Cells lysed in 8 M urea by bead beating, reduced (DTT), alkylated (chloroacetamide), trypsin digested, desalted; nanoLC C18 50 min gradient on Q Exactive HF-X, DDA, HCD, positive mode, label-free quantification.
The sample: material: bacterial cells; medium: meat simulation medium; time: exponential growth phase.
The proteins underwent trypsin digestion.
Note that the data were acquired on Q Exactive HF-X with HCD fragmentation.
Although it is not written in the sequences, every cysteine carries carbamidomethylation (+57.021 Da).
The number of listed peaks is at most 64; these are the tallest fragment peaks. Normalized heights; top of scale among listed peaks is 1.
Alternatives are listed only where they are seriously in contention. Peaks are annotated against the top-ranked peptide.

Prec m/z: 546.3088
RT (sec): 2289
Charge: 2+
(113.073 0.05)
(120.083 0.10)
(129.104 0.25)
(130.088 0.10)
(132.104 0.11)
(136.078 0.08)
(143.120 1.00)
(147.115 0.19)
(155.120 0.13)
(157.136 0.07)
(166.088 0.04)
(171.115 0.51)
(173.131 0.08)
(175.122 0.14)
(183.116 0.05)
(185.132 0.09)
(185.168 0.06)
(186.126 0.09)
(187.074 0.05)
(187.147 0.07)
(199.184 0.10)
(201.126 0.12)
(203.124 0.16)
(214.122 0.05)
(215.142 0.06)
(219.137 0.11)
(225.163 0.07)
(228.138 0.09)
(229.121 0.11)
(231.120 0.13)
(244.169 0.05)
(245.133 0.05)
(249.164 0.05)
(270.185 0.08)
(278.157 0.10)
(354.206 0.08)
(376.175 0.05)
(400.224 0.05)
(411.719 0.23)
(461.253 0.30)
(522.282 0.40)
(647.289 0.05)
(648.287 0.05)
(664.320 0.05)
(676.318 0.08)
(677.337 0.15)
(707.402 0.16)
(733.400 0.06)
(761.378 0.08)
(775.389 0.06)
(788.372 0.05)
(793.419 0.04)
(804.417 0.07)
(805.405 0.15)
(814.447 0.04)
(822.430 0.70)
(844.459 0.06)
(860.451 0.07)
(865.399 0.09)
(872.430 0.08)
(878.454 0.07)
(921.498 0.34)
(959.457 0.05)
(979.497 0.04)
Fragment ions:
mz,ion
120.083,F immonium
129.104,y1-H2O
130.088,y1-NH3
143.120,a2
147.115,y1
171.115,b2
186.126,int. GK
245.133,int. PF
270.185,b3
278.157,y2
354.206,y6^2+
376.175,int. PFM
400.224,int. VN[Deamidated]GK
411.719,y7^2+
461.253,y8^2+
522.282,y4
707.402,y6
805.405,y7-NH3
822.430,y7
921.498,y8
Peptide candidates:
* GIVN[Deamidated]GKPFMK (prob. 0.99)
PTMs: deamidation on N4
Molecular formula: C50H82N12O13S
Calculated mass: 1090.5845 Da
Error: +17.0 ppm
Intensity explained: 59%
Cleavages seen: 6 of 9
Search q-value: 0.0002
Protein's organism: Brochothrix thermosphacta